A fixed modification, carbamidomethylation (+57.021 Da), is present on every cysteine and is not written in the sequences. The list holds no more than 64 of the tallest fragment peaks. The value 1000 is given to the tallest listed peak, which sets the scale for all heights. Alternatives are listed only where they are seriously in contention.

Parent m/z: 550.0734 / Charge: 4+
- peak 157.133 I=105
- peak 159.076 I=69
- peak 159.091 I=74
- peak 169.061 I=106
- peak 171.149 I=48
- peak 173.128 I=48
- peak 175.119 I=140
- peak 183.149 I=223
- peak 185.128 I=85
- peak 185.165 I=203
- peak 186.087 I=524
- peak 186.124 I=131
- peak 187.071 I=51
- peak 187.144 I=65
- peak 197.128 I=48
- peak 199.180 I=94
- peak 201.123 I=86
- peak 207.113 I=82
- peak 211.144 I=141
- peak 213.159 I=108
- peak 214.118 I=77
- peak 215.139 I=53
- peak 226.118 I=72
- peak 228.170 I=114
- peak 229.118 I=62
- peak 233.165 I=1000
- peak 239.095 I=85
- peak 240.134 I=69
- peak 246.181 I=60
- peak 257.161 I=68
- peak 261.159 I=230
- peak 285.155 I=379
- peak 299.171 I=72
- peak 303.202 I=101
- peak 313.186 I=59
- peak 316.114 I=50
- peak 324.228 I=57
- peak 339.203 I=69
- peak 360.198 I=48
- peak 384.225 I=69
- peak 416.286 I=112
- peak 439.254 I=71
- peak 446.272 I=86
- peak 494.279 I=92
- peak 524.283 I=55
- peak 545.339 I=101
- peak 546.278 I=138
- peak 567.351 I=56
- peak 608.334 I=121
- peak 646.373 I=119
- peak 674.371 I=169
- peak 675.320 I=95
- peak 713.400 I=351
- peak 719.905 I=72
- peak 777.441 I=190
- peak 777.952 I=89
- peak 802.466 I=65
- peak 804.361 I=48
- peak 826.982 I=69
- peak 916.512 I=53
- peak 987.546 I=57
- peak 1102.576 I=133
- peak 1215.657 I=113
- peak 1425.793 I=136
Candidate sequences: {"FIANVVKPILDANKEELGVK": "99%"}
PTMs: none
Theoretical neutral mass: 2196.2518 Da
Intensity explained: 70%
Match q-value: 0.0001
Source protein: Adenylosuccinate lyase (purB, C7GDM6)
Position in protein: 465-484
Species: Roseburia intestinalis
Neutral mass: 2196.264 Da
Residues whose order the peaks leave open: F1-I2, A3-V6, P8-I9, V19-K20
Fragment assignments:
y2 246.181
y3 303.202
y4 416.286
y6 674.371
y7 802.466
y8 916.512
y9 987.546
y9^2 494.279
y10 1102.576
y11 1215.657
y11^2 608.334
y13 1425.793
y13^2 713.400
y14^2 777.441
y18^3 646.373
b2 261.159
y2-H2O 228.170
a2 233.165
IA-CO internal 157.133
DA-CO internal 159.076
PI-CO internal 183.149
IA internal 185.128
AN internal 186.087
NV-CO internal 186.124
DA internal 187.071
LD-CO internal 201.123
PI internal 211.144
NV internal 214.118
LD internal 229.118
ANV internal 285.155
IAN internal 299.171
NVV internal 313.186
PIL internal 324.228
ANVV internal 384.225
PILD internal 439.254

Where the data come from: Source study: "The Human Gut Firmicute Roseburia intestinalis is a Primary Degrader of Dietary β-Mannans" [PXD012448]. Taxon: Roseburia intestinalis L1-82. Experimental condition: strain: L1-82; genome: PRJNA30005; medium: YCFA with 0.5% glucose; time: mid-exponential phase. The digesting enzyme was trypsin. The instrument was Q Exactive, and the fragmentation method was HCD.